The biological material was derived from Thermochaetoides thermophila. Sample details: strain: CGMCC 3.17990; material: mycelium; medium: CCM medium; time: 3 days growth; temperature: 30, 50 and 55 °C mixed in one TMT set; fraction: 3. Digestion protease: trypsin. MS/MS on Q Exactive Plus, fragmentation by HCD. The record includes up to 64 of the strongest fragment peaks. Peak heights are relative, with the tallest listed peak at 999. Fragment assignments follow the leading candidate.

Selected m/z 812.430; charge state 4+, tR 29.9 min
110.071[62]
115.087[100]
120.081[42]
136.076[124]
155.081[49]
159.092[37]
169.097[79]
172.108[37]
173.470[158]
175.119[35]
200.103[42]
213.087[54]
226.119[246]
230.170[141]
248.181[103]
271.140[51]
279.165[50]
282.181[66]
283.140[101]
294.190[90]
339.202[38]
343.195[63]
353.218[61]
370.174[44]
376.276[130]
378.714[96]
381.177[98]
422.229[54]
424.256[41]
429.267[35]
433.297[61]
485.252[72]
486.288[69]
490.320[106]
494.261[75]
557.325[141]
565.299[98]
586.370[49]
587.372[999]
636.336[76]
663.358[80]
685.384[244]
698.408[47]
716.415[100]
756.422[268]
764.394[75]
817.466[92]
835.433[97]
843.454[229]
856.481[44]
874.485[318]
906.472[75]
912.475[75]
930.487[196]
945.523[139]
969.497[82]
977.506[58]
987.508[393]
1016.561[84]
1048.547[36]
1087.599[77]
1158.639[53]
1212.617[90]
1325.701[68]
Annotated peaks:
* 376.276 = y1 +K[+229.1629]
* 433.297 = y2 +G
* 490.320 = y3 +G
* 587.372 = y4 +P
* 294.190 = y4++
* 716.415 = y5 +E
* 817.466 = y6 +T
* 874.485 = y7 +G
* 945.523 = y8 +A
* 1016.561 = y9 +A
* 1087.599 = y10 +A
* 1158.639 = y11 +A
* 429.267 = b3 +[+229.1629]-GAA
* 486.288 = b4 +G
* 557.325 = b5 +A
* 685.384 = b6 +Q
* 756.422 = b7 +A
* 843.454 = b8 +S
* 930.487 = b9 +S
* 987.508 = b10 +G
* 1212.617 = b12 +PQ
* 1325.701 = b13 +I
* 698.408 = y5-H2O
* 856.481 = y7-H2O
* 912.475 = b9-H2O
* 969.497 = b10-H2O
* 155.081 = int GP
* 169.097 = int PA
* 172.108 = int AQ-CO
* 200.103 = int AQ
* 213.087 = int PD
* 226.119 = int PQ
* 271.140 = int AQA
* 282.181 = int PAL
* 283.140 = int GPQ
* 339.202 = int PQI
* 353.218 = int PALA
* 370.174 = int SGPQ
* 381.177 = int PDPA
* 424.256 = int PALAA
* 494.261 = int PDPAL
* 565.299 = int PDPALA
* 230.170 = cleaved tag
Leading candidate: [+229.1629]-GAAGAQASSGPQIPDPALAAQAAAAGTEPGGK[+229.1629]
Reliability: 99%
Also possible: none found
Chemical formula: C133[13C]8H230N38[15N]2O47 | Monoisotopic mass: 3245.7046 Da | Matched intensity: 78% | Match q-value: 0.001 | Protein match: RRM domain-containing protein (CTHT_0060260, G0SEZ7) | Position in protein: 194-225